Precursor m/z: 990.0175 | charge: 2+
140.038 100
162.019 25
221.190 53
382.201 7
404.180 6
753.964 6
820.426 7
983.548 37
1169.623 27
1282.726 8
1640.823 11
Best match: IPQGDWIWPAIWMLPR
P(correct): 90%
Mods: none
Molecular formula: C97H139N23O20S
Calculated monoisotopic mass: 1978.0287 Da
Error: -4.2 ppm
Matched intensity: 29%
Taxon: Dreissena polymorpha
Observed mass: 1978.020 Da
Order not fixed by the main ion series: I1-Q3, G4-W6, P9-R16
Explained peaks:
140.038 100 unknown
162.019 25 unknown
221.190 53 unknown
382.201 7 unknown
404.180 6 unknown
753.964 6 unknown
820.426 7 unknown
983.548 37 y8
1169.623 27 y9
1282.726 8 y10
1640.823 11 y13

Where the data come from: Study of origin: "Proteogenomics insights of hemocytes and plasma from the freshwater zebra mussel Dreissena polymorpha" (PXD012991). The biological source of the sample is Dreissena polymorpha. Proteogenomic study of zebra mussel hemolymph combining RNA-seq-derived protein databases with shotgun proteomics to discover immune proteins in hemocytes and plasma. Four hemolymph-derived protein samples were analysed. Digestion was done with trypsin. Measured on Q Exactive.